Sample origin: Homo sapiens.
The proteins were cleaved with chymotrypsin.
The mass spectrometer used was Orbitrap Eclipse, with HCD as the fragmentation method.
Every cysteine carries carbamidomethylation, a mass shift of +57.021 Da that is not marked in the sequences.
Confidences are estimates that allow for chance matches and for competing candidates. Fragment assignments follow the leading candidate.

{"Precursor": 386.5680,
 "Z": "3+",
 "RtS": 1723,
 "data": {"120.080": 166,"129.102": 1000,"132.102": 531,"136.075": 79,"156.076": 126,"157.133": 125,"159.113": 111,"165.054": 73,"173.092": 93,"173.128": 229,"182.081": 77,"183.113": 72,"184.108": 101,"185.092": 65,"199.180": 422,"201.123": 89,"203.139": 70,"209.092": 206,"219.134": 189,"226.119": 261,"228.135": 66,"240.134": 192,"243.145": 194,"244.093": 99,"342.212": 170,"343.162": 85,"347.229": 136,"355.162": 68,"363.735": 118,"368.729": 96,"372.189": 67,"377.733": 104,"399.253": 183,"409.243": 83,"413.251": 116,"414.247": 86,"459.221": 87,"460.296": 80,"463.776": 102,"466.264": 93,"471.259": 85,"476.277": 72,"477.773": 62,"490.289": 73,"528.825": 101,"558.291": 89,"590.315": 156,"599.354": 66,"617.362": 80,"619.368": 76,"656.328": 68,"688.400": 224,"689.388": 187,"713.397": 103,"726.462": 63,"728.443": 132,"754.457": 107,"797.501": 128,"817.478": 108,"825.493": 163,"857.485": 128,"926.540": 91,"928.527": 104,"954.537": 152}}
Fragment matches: {"132.102": "y1", "199.180": "a2", "201.123": "y2-H2O", "219.134": "y2", "342.212": "int(NKV)", "343.162": "int(VNE)", "347.229": "y3", "372.189": "int(NEK)", "409.243": "y7²⁺", "459.221": "int(NEKS)", "466.264": "y8²⁺", "471.259": "int(KVNE)", "476.277": "y4", "590.315": "y5", "689.388": "y6", "817.478": "y7"}
Sequence: LINKVNEKSL - almost certain, 99%
Elemental formula: C51H92N14O16 | Mass error: +0.5 ppm | Explained intensity: 29% | Bonds covered: 8 of 9 | Protein match: Guanine deaminase (GDA, Q9Y2T3) | Species: Homo sapiens | Precursor neutral mass: 1156.682 Da | Stretches of unproven order: none